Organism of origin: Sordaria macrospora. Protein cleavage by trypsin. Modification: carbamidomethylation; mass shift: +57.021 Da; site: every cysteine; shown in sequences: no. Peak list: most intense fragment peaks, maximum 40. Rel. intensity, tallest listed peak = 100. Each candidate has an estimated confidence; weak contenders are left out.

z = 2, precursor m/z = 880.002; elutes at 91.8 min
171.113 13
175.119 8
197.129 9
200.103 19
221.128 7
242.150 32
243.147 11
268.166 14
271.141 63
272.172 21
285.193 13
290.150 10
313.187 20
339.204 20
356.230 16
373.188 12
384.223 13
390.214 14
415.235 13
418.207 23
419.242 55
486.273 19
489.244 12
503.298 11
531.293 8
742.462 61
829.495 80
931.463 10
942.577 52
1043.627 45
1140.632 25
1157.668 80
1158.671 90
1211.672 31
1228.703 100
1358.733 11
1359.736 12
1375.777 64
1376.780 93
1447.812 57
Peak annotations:
y1	175.119
y2	272.172
y3	419.242
y6	742.462
y7	829.495
y8	942.577
y9	1043.627
y10	1157.668
y11	1228.703
y12	1375.777
b2	171.113
b3	242.150
b4	313.187
b5	384.223
b6	531.293
y10-NH3	1140.632
y11-NH3	1211.672
a4	285.193
a5	356.230
a6	503.298
internal-GAA	200.103
internal-GAAA	271.141
internal-AAF	290.150
y10 13C	1158.671
y12 13C	1376.780
Best hit: IGAAAFANTLSPLIFPR
Match confidence: 0.99
Also possible: none
PTMs: none
Monoisotopic mass: 1757.9828 Da
Explained intensity: 81%
Backbone bonds with an ion: 13 of 16
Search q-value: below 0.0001
Neutral mass: 1757.989 Da